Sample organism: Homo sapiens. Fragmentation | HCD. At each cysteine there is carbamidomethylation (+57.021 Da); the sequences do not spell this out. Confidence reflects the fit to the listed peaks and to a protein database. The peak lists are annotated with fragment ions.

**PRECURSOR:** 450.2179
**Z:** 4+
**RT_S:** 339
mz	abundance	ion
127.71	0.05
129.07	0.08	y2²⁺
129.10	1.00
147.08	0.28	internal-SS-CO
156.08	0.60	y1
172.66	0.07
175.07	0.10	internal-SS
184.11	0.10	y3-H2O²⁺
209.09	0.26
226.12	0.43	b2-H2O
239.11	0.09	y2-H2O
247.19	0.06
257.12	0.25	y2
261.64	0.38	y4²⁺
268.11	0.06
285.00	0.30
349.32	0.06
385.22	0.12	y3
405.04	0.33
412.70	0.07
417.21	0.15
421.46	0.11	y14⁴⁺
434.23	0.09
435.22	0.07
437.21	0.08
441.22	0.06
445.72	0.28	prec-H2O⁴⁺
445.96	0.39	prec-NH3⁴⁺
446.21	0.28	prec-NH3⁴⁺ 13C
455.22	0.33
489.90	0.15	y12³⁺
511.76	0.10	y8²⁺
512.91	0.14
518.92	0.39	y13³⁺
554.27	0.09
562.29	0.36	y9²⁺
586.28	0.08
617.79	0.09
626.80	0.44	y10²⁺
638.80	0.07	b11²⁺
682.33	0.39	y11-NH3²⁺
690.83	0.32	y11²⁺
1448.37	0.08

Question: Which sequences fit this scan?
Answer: DKSSQETQRSEHKTH - confident